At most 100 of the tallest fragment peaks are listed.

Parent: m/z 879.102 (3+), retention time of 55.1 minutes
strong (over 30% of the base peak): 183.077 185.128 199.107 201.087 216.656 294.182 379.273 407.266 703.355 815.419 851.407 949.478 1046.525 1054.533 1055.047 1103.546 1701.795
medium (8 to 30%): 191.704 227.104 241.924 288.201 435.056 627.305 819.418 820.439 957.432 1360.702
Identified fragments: y5 627.305, y9 949.478, y10 1046.525, y11 1103.546, y16 1701.795, y16 2+ 851.407, y20 2+ 1054.533, b2 201.087, b2-H2O 183.077, internal PT 199.107, internal EP 227.104, internal PPV 294.182, internal PPVL 407.266
Proposed sequence: EAEPTPPVLPDEEKGPPGPAPEPER
Assignment confidence: 0.90
Alternatives: none in contention
Formula: C116H179N29O41; Share of listed intensity explained: 55%; Cleavages seen: 7 of 24; Organism: Homo sapiens; Order not fixed by the main ion series: E1-A2, E3-T5, P6-L9, P10-K14, P17-A20, P21-R25

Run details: The sample under study is from Homo sapiens. Digested with trypsin. Run on Q Exactive HF, fragmented with HCD.